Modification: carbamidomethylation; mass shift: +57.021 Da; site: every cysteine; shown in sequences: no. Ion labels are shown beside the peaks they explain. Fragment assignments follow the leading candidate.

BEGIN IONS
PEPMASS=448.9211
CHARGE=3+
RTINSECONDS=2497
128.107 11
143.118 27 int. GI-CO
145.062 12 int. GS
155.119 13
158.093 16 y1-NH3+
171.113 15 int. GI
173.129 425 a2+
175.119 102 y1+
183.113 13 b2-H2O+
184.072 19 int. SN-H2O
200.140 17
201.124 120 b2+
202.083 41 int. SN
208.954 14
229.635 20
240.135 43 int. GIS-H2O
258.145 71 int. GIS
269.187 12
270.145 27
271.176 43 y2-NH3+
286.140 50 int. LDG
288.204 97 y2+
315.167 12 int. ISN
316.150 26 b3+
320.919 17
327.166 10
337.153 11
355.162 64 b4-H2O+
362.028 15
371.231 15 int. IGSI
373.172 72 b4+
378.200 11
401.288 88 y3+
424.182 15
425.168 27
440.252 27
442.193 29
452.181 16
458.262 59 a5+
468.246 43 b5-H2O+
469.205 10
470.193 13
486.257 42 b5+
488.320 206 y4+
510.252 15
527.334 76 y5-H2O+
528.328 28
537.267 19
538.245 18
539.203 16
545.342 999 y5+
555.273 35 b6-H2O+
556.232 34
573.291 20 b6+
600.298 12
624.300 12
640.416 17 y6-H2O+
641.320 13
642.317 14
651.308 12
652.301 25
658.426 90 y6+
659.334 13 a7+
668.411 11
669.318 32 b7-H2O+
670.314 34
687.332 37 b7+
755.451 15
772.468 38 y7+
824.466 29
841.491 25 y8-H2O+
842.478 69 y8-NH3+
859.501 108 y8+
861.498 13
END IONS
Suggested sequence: SLDGISNIGSIIR
Confidence: very strong
Alternatives: none close
Mods: none | Calculated mass: 1343.7409 Da | Precursor error: +0.4 ppm | Protein match: Phospholipid scramblase 4 (PLSCR4, Q9NRQ2) | Protein positions: 265-277 | Taxon: Homo sapiens

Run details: The sample was taken from Homo sapiens. Enzyme used for proteolysis: trypsin. The fragments were produced by HCD.